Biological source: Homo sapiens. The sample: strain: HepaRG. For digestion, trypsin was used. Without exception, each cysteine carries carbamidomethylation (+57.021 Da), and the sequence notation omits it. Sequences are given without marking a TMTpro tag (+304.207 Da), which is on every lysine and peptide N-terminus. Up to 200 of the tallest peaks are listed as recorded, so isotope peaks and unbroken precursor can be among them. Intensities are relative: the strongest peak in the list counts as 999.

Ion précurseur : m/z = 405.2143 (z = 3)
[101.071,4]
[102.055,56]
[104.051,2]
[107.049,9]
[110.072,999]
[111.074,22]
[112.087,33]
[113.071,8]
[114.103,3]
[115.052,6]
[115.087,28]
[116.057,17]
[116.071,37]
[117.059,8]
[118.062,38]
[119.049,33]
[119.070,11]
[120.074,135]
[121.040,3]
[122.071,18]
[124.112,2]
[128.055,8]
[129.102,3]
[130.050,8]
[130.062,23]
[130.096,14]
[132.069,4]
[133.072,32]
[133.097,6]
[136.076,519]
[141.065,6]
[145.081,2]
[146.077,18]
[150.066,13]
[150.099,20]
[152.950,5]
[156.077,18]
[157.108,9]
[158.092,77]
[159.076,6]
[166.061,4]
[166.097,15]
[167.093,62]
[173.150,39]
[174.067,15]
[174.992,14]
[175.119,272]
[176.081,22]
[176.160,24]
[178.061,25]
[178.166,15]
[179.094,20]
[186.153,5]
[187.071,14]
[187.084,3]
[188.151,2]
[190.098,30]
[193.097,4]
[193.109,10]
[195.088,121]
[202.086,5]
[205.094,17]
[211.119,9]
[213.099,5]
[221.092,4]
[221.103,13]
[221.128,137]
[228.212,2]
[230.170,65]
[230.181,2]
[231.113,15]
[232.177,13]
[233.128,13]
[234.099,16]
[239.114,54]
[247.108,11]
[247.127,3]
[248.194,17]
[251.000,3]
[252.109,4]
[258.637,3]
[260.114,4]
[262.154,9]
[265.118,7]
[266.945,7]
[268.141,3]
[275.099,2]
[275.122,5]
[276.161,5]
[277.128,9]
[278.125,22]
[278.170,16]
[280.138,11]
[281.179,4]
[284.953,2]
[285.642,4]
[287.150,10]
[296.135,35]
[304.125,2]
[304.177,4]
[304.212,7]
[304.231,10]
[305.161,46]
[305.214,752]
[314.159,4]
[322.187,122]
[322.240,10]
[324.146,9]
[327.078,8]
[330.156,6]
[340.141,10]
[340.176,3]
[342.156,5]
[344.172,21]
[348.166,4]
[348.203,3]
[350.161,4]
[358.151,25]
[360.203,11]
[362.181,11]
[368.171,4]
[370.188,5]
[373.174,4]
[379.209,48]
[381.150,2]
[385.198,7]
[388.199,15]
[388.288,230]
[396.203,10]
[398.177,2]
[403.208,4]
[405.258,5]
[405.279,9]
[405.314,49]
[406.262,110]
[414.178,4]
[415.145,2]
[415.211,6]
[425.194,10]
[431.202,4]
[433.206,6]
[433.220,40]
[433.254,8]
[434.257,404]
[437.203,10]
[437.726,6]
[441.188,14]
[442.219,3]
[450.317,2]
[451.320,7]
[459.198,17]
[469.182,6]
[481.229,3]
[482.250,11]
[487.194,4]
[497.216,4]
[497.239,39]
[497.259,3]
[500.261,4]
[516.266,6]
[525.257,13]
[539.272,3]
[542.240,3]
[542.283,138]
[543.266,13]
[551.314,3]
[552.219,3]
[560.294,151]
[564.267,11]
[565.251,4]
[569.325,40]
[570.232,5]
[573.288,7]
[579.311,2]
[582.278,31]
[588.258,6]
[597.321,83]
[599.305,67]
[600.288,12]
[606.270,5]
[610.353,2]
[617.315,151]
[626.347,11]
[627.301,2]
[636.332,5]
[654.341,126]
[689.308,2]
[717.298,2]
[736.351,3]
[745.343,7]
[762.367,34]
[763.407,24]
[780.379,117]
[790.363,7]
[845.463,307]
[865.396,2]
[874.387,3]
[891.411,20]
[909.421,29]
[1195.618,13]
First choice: EYGHTFR, near certain, 98%
Theoretical neutral mass: 1212.6212 Da
Mass error: -0.1 ppm
Intensity explained: 64%
Cleavages seen: 6 of 6
Source protein: Small ribosomal subunit protein mS39 (PTCD3, Q96EY7)
Organism: Homo sapiens
Peak identities: 175.119 -> y1 +R, 322.187 -> y2 +F, 560.294 -> y4 +HT, 617.315 -> y5 +G, 780.379 -> y6 +Y, 434.257 -> b1 +E, 597.321 -> b2 +Y, 654.341 -> b3 +G, 396.203 -> b4(2+) +H, 157.108 -> y1-H2O, 158.092 -> y1-NH3, 304.177 -> y2-H2O, 305.161 -> y2-NH3, 542.283 -> y4-H2O, 543.266 -> y4-NH3, 599.305 -> y5-H2O, 600.288 -> y5-NH3, 762.367 -> y6-H2O, 579.311 -> b2-H2O, 636.332 -> b3-H2O, 437.726 -> b5-H2O(2+), 569.325 -> a2, 626.347 -> a3, 167.093 -> int. GH-CO, 193.097 -> int. YG-CO, 195.088 -> int. GH, 211.119 -> int. HT-CO, 221.092 -> int. YG, 221.103 -> int. HT-H2O, 239.114 -> int. HT, 278.125 -> int. GHT-H2O, 296.135 -> int. GHT, 358.151 -> int. YGH, 459.198 -> int. YGHT, 102.055 -> imm. E, 110.072 -> imm. H, 112.087 -> imm. R-NH3, 136.076 -> imm. Y, 305.214 -> whole tag, 111.074 -> imm. H+i